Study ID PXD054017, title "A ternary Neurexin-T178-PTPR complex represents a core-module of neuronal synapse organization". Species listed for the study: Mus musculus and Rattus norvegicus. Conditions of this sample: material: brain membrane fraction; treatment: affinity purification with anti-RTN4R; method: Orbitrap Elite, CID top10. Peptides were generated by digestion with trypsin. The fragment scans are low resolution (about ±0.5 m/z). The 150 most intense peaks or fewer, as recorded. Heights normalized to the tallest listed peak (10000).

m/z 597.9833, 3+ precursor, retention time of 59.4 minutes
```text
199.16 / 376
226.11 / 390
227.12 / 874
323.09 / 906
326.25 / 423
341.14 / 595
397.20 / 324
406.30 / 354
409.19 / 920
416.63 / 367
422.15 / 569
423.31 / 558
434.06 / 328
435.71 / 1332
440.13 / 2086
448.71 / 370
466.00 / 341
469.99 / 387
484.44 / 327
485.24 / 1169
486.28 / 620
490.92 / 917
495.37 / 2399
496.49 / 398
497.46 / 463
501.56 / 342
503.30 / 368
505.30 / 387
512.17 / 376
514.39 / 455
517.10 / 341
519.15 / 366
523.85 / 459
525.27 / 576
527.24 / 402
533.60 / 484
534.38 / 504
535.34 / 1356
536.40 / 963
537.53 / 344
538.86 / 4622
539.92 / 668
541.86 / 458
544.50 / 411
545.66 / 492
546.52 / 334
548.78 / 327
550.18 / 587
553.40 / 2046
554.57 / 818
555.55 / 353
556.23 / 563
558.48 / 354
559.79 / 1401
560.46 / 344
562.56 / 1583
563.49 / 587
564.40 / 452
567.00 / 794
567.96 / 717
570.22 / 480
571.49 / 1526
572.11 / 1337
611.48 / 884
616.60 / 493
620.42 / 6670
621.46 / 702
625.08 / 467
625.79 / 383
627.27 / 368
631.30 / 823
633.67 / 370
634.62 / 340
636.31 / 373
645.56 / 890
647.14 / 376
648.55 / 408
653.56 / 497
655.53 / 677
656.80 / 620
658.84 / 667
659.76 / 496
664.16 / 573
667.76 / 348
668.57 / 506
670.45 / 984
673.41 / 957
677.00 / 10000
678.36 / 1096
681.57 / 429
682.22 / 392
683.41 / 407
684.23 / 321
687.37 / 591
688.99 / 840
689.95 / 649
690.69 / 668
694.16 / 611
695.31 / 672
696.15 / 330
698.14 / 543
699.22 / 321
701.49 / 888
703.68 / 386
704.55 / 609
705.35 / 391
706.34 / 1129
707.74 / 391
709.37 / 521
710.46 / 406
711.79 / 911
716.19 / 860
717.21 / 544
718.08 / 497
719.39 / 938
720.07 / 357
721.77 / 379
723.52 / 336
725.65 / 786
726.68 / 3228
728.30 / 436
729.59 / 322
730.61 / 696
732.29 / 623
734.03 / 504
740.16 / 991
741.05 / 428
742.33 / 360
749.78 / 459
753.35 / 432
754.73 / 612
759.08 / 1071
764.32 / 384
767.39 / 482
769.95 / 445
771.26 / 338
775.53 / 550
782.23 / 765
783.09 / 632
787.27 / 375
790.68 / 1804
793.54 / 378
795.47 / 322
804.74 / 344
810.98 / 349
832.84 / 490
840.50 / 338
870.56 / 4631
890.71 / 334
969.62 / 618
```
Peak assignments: 409.19 y3, 706.34 y6, 495.37 y9^2, 538.86 y10^2, 620.42 y11^2, 677.00 y12^2, 726.68 y13^2, 790.68 y14^2, 559.79 y15^3, 341.14 b3, 440.13 b4, 553.40 b5, 716.19 b6, 611.48 y11-18^2, 323.09 b3-18, 554.57 b5 iso1
Proposed peptides:
  S[+27.9949]PQVLYSPVSPLSPHR (confidence 50%)
  [+27.9949]-SPQVLYSPVSPLSPHR (confidence 20%)
The doubt is over which residue is modified.